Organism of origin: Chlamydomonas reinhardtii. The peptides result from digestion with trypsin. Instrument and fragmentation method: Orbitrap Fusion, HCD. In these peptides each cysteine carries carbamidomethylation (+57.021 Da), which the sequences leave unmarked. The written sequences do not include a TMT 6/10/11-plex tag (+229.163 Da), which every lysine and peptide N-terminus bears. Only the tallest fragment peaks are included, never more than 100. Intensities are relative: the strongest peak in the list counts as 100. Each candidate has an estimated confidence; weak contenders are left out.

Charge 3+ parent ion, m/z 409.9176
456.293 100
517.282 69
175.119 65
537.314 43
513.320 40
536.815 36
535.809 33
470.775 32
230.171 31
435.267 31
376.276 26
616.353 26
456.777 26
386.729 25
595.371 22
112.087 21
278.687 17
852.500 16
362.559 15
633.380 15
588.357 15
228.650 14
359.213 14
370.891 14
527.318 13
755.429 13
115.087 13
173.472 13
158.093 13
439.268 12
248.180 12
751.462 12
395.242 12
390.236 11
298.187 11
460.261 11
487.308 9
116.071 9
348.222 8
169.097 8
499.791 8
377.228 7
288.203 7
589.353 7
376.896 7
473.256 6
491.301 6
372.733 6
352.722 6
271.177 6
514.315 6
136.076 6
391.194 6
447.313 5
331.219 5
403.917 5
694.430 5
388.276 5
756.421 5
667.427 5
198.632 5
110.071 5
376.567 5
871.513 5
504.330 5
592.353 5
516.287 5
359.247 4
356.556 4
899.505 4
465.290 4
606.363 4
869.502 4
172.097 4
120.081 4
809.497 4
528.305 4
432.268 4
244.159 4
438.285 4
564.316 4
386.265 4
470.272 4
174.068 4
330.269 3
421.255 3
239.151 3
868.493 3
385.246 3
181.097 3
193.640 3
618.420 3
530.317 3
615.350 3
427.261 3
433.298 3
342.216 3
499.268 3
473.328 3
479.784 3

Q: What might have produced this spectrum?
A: ETGVRPALR (near certain)

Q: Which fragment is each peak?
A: {"175.119": "y1", "288.203": "y2", "456.293": "y4", "228.650": "y4^2+", "435.267": "y8^2+", "359.213": "b1", "460.261": "b2", "517.282": "b3", "616.353": "b4", "386.729": "b5^2+", "869.502": "b6", "470.775": "b7^2+", "527.318": "b8^2+", "158.093": "y1-17", "271.177": "y2-17", "342.216": "y3-17", "438.285": "y4-18", "439.268": "y4-17", "595.371": "y5-17", "298.187": "y5-17^2+", "694.430": "y6-17", "751.462": "y7-17", "852.500": "y8-17", "499.268": "b3-18", "755.429": "b5-17", "331.219": "a1", "432.268": "a2", "588.357": "a4", "403.917": "parent-18^3+", "169.097": "internal PA", "112.087": "imm R-17", "230.171": "intact tag"}

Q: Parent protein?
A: Phosphoenolpyruvate carboxylase 1 (Ppc1, P81831), residues 550 to 558; it is shared, with other genes numbering 1.

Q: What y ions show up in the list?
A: y1, y2, y4 and y8.

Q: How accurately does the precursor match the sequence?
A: The theoretical m/z is 409.9172, which gives an error of +0.9 ppm.